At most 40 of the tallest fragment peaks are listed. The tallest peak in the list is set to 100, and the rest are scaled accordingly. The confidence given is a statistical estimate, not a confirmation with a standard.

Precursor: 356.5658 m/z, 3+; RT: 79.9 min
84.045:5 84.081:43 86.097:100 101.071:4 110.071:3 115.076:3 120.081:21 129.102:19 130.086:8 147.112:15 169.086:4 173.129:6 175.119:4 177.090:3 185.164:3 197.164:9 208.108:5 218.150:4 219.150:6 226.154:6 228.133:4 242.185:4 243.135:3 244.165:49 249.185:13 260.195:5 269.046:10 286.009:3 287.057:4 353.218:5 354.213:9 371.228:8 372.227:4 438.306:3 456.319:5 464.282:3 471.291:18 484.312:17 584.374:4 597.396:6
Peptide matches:
- KLELLVQPK (0.99)
PTMs: none; Chemical formula: C50H90N12O13; Theoretical neutral mass: 1066.6750 Da; Precursor mass error: +0.5 ppm; Matched intensity: 75%; Bond coverage: 7 of 8; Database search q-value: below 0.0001; Organism: Mus musculus
Explained peaks: {"86.097": "immonium L/I", "244.165": "y_2", "84.081": "immonium K-NH3", "129.102": "y_1-H2O", "471.291": "y_4", "484.312": "b_4", "147.112": "y_1", "354.213": "y_3-H2O", "371.228": "b_3", "130.086": "y_1-NH3", "226.154": "y_2-H2O", "597.396": "b_5", "84.045": "immonium E-H2O", "353.218": "b_3-H2O", "456.319": "a_4", "101.071": "immonium Q", "242.185": "b_2", "228.133": "int(VQ)", "584.374": "y_5", "372.227": "y_3", "243.135": "int(LE)"}

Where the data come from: Source organism: Mus musculus. Sample conditions: material: whole brain lysate immunoprecipitate; treatment: anti-Gαo IP, GTPγS; dose: 100 µM nucleotide; extract: gel plug in-gel tryptic digest. Proteins were proteolysed with trypsin. Analysis was carried out on Q Exactive Plus.